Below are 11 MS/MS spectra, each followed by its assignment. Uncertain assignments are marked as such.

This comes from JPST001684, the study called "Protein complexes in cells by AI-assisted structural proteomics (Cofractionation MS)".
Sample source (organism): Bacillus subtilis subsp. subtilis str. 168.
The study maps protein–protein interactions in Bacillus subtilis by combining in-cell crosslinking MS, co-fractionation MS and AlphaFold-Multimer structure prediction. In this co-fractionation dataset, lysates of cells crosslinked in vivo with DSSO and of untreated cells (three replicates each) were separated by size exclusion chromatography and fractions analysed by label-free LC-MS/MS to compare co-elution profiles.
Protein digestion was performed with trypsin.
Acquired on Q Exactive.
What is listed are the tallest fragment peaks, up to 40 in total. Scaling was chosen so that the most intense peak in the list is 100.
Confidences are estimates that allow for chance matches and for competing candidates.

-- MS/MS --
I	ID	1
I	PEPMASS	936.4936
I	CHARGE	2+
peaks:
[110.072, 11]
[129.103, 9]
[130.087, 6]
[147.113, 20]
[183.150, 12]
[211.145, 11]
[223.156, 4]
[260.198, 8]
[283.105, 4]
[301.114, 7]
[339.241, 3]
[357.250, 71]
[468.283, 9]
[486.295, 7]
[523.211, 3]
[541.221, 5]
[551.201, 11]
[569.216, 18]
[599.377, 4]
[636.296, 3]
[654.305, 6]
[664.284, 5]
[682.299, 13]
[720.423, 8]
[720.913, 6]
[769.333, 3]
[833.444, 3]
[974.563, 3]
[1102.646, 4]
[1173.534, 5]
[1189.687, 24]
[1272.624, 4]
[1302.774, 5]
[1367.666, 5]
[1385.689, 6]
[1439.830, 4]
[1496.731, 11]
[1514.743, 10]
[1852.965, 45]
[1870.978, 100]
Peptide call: ENGMHISKFEVLEPLK picked at isotope +1
P(correct): 99%
Matched peaks: 1870.98 (precursor) | 357.25 (y3) | 1189.69 (y10) | 147.11 (y1) | 569.22 (b5) | 682.30 (b6) | 183.15 (int(PL-28)) | 1496.73 (b13-18) | 211.15 (int(PL)) | 110.07 (imm H) | 551.20 (b5-18) | 1514.74 (b13) | 129.10 (y1-18) | 468.28 (y4-18) | 720.42 (y12^2) | 260.20 (y2) | 301.11 (b3) | 486.30 (y4) | 654.31 (a6) | 1385.69 (b12) | 130.09 (y1-17) | 1302.77 (y11) | 664.28 (b6-18) | 1173.53 (b10) | 541.22 (a5) | 1367.67 (b12-18) | 1439.83 (y12) | 599.38 (y5) | 283.11 (b3-18) | 1102.65 (y9) | 339.24 (y3-18) | 769.33 (b7) | 974.56 (y8)

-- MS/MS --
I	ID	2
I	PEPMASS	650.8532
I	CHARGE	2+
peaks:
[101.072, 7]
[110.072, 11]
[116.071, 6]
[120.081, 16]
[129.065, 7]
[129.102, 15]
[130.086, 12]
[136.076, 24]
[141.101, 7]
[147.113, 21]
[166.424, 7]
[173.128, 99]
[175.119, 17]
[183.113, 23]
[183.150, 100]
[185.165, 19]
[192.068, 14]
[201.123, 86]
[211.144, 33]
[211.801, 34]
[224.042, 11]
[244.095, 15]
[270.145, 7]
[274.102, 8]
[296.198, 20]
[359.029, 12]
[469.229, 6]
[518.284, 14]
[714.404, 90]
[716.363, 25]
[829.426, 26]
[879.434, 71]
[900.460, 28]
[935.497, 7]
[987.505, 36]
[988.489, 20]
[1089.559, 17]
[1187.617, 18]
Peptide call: ISLSADPVE[Methyl]EVK
P(correct): 45%
Runners-up: ISLSADPVEE[Methyl]VK (45%)
The doubt is over which residue is modified.
Matched peaks (best match): 173.13 (a2) | 714.40 (y6) | 201.12 (b2) | 987.51 (y9) | 900.46 (y8) | 829.43 (y7) | 183.11 (b2-18) | 147.11 (y1) | 296.20 (b3-18) | 1187.62 (y11) | 129.10 (y1-18) | 518.28 (y4) | 130.09 (y1-17) | 274.10 (int(SAD)) | 469.23 (int(PVE[Methyl]E))

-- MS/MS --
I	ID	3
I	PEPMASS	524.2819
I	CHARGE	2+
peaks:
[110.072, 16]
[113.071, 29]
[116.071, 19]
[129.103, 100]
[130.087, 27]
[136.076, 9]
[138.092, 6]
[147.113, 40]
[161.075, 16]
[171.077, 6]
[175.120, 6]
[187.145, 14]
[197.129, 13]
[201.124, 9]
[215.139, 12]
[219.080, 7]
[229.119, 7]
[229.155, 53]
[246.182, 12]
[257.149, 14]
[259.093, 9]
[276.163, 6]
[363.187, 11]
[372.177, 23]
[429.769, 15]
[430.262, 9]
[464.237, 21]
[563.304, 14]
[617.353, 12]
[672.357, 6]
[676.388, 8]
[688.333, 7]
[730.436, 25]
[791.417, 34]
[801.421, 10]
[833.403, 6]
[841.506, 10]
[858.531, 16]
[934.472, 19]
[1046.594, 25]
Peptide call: IE[Methyl]DIVTSEK
P(correct): 90%
Matched peaks: 129.10 (y1-18) | 229.16 (a2) | 147.11 (y1) | 791.42 (y7) | 130.09 (y1-17) | 372.18 (b3) | 464.24 (y4) | 934.47 (y8) | 257.15 (b2) | 563.30 (y5) | 363.19 (y3) | 676.39 (y6)

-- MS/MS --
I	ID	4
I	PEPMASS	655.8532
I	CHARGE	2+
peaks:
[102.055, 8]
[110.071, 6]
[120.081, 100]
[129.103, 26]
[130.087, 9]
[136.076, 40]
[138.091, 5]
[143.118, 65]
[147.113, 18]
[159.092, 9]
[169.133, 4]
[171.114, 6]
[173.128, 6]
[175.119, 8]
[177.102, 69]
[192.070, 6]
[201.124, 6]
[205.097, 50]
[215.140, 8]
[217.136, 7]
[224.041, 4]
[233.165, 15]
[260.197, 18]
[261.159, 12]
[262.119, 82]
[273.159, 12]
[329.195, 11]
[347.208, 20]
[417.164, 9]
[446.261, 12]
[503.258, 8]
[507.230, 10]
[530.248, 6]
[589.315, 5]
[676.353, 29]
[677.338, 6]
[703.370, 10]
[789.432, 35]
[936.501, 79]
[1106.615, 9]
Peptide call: GFGIFLSE[Methyl]GEIK
P(correct): 90%
Matched peaks: 120.08 (imm F) | 262.12 (b3) | 936.50 (y8) | 177.10 (a2) | 143.12 (int(GI-28)) | 205.10 (b2) | 789.43 (y7) | 676.35 (y6) | 129.10 (y1-18) | 147.11 (y1) | 260.20 (y2) | 233.17 (int(IF-28)) | 446.26 (y4) | 261.16 (int(IF)) | 417.16 (int(SE[Methyl]GE)) | 1106.62 (y10) | 130.09 (y1-17) | 102.06 (imm E) | 201.12 (int(LS)) | 171.11 (int(GI)) | 173.13 (int(LS-28)) | 589.32 (y5)

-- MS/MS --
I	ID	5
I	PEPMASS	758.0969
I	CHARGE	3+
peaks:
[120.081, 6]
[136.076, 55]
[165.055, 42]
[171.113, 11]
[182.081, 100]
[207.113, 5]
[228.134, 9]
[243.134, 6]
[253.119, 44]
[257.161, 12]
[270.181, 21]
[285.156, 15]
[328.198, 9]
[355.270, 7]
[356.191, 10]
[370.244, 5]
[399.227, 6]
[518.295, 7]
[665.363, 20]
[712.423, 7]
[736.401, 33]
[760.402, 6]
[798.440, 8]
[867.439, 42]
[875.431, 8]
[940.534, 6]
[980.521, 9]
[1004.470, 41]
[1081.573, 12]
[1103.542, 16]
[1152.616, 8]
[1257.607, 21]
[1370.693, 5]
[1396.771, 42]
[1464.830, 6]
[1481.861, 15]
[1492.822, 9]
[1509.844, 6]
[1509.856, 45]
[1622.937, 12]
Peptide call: IGVIESLLDKVDNLIIGGGLAY
P(correct): 90%
Matched peaks: 182.08 (y1) | 136.08 (imm Y) | 1509.86 (b14) | 253.12 (y2) | 1396.77 (b13) | 270.18 (b3) | 1481.86 (a14) | 285.16 (int(IGGG)) | 1622.94 (b15) | 171.11 (b2) | 1492.82 (b14-17) | 228.13 (int(NL)) | 712.42 (b7) | 399.23 (int(GVIE)) | 243.13 (int(IE)) | 940.53 (b9)

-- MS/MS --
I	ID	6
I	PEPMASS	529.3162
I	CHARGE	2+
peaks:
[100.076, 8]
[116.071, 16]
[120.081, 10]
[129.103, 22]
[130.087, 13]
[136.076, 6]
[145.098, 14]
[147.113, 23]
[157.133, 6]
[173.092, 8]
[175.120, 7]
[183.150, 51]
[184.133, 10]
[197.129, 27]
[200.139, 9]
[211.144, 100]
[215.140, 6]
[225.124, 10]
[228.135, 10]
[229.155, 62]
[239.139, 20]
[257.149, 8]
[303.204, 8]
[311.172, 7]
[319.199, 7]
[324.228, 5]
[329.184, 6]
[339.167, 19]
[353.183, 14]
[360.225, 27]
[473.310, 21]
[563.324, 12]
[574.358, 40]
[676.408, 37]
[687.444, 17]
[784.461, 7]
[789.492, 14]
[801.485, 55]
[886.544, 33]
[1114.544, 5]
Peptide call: E[Methyl]LNLTLGGVK
P(correct): 90%
Matched peaks: 229.16 (a2) | 801.49 (y8) | 574.36 (y6) | 360.23 (y4) | 197.13 (int(LT-18)) | 147.11 (y1) | 129.10 (y1-18) | 473.31 (y5) | 239.14 (b2-18) | 687.44 (y7) | 116.07 (a1) | 353.18 (b3-18) | 130.09 (y1-17) | 228.14 (int(LN)) | 200.14 (int(LN-28)) | 257.15 (b2) | 303.20 (y3) | 311.17 (int(NLT-18)) | 784.46 (y8-17) | 215.14 (int(LT)) | 329.18 (int(NLT))

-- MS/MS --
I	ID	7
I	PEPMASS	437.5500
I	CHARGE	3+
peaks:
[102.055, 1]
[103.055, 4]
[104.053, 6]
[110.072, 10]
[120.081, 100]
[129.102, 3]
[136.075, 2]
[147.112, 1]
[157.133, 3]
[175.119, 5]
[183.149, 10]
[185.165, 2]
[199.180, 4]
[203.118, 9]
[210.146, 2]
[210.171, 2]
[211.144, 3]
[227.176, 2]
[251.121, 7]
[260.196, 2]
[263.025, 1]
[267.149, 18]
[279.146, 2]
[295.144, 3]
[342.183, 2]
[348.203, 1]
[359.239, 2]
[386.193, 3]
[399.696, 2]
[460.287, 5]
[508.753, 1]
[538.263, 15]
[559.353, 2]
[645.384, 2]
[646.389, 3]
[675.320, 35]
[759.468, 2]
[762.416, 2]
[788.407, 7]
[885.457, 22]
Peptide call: FFMPIHGE[Methyl]YR
P(correct): 85%
Matched peaks: 120.08 (imm F) | 675.32 (y5) | 885.46 (y7) | 267.15 (a2) | 538.26 (y4) | 183.15 (int(PI-28)) | 110.07 (imm H) | 788.41 (y6) | 104.05 (imm M) | 175.12 (y1) | 211.14 (int(PI)) | 386.19 (y6-17^2) | 295.14 (b2) | 136.08 (imm Y) | 342.18 (int(MPI)) | 348.20 (int(PIH)) | 508.75 (y8^2)

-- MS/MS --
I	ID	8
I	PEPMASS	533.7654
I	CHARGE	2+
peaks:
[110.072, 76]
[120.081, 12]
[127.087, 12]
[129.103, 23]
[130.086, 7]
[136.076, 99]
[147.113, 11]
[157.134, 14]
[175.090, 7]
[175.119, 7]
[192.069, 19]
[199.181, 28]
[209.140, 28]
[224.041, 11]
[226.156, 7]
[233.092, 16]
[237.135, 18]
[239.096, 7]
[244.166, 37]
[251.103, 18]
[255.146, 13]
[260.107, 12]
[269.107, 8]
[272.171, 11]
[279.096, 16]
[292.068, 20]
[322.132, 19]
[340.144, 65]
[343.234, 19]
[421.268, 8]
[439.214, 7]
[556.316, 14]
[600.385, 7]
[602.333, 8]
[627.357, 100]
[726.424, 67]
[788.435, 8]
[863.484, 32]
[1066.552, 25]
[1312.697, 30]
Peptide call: YDSVMQVPK
P(correct): 90%
Matched peaks: 136.08 (imm Y) | 244.17 (y2) | 129.10 (y1-18) | 343.23 (y3) | 251.10 (a2) | 279.10 (b2) | 147.11 (y1) | 602.33 (y5) | 788.44 (y7) | 130.09 (y1-17) | 226.16 (y2-18)

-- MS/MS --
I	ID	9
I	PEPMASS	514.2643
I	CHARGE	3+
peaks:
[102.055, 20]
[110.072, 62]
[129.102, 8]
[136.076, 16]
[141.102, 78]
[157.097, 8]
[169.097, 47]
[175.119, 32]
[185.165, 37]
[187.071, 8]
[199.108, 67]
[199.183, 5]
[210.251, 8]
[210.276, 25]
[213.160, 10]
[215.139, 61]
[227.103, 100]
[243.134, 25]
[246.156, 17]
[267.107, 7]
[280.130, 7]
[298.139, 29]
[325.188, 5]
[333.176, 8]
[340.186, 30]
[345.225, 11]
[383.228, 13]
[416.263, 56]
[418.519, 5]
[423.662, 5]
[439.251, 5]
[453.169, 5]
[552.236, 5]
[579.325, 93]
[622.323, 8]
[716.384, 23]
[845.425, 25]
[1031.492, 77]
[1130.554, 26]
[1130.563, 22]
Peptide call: APEIVGEEHYAVAR
P(correct): 99%
Matched peaks: 227.10 (int(PE)) | 579.33 (y5) | 141.10 (a2) | 1031.49 (y9) | 199.11 (int(PE-28)) | 110.07 (imm H) | 215.14 (int(EI-28)) | 416.26 (y4) | 169.10 (b2) | 185.17 (int(IV-28)) | 175.12 (y1) | 340.19 (int(PEI)) | 298.14 (b3) | 243.13 (int(EI)) | 845.43 (y7) | 716.38 (y6) | 1130.56 (y10) | 102.06 (imm E) | 246.16 (y2) | 136.08 (imm Y) | 345.23 (y3) | 213.16 (int(IV)) | 622.32 (y11^2) | 129.10 (int(VG-28)) | 187.07 (int(GE)) | 157.10 (int(VG)) | 267.11 (int(EH)) | 280.13 (b3-18)

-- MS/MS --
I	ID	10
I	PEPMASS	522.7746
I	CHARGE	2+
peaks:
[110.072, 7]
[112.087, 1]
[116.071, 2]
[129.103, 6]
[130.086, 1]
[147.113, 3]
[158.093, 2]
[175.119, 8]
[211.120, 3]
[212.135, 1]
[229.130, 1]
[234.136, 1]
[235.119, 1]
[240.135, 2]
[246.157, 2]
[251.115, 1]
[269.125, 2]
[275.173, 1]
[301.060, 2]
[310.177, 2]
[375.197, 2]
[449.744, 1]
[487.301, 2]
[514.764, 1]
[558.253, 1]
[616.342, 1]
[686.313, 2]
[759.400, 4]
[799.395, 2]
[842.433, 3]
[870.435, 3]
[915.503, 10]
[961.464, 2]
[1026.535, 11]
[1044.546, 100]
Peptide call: ERE[Methyl]EQIAR
P(correct): 85%
Matched peaks: 1044.55 (precursor) | 915.50 (y7) | 175.12 (y1) | 759.40 (y6) | 870.44 (b7) | 842.43 (a7) | 269.13 (b2-17) | 246.16 (y2) | 158.09 (y1-17) | 686.31 (b5) | 799.40 (b6) | 487.30 (y4) | 449.74 (y7-17^2) | 229.13 (y2-17) | 616.34 (y5) | 558.25 (b4) | 112.09 (imm R-17)

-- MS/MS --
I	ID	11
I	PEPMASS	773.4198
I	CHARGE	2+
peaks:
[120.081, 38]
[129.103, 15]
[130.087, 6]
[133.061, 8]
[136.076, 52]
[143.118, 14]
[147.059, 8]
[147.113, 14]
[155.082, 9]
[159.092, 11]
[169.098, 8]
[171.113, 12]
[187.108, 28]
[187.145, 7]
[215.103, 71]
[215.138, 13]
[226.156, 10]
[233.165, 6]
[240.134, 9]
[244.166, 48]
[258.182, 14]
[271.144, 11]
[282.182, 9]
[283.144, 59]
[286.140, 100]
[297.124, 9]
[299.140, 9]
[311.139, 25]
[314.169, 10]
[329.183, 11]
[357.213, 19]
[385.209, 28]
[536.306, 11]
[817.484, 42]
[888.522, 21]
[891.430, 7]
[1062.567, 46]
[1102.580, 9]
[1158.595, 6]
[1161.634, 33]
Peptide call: AE[+14.0157]AVVC[+71.0371]APALFLEK
P(correct): 40%
Matched peaks: 286.14 (b3) | 215.10 (b2) | 1062.57 (y9) | 817.48 (y7) | 120.08 (imm F) | 1161.63 (y10) | 385.21 (b4) | 187.11 (a2) | 888.52 (y8) | 357.21 (a4) | 129.10 (y1-18) | 143.12 (int(AV-28)) | 147.11 (y1) | 171.11 (int(AV)) | 536.31 (y4) | 314.17 (int(E[+14.0157]AV)) | 240.13 (int(APA)) | 282.18 (int(PAL)) | 169.10 (int(AP)) | 130.09 (y1-17)